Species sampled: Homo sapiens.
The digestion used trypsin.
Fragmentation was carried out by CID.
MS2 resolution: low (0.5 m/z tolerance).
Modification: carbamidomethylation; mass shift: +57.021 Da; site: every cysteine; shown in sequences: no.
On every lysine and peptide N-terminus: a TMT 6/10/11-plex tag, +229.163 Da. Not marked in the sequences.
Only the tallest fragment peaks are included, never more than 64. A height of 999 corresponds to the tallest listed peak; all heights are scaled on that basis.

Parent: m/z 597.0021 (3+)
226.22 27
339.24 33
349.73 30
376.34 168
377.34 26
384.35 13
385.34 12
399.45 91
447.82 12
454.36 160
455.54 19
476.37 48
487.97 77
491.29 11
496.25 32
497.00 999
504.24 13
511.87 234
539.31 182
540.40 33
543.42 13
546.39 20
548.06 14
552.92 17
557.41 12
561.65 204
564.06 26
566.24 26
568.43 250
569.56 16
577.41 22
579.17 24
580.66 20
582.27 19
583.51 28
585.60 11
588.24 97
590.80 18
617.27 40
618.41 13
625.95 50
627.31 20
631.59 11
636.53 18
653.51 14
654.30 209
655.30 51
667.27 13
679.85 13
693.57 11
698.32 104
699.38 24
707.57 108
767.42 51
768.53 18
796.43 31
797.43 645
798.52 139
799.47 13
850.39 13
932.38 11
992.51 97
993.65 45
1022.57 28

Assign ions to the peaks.
m/z 497.00: y7 2+
m/z 797.43: b6
m/z 568.43: b10 2+
m/z 511.87: b9 2+
m/z 654.30: y3
m/z 539.31: y2
m/z 376.34: y1
m/z 798.52: b6 M+1
m/z 707.57: b12 2+ or y12-H2O 2+
m/z 698.32: b5
m/z 992.51: y7
m/z 399.45: b6 2+
m/z 767.42: y4
m/z 655.30: y3 M+1
m/z 625.95: b11 2+
m/z 476.37: b8 2+
m/z 993.65: y7 M+1
m/z 540.40: y2 M+1
m/z 1022.57: b9
m/z 377.34: y1 M+1
m/z 699.38: b5 M+1
m/z 768.53: y4 M+1

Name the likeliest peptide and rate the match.
- QGPDAVPGALDYK, 0.99

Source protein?
Alpha-actinin-4 (ACTN4, O43707), residues 887 to 899.

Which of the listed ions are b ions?
b5, b6, b8, b9, b10 and b11.

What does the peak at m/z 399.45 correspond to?
m/z 399.45 = b6 2+; the first 6 residues (QGPDAV), charge 2+.

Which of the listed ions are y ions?
y1, y2, y3, y4 and y7.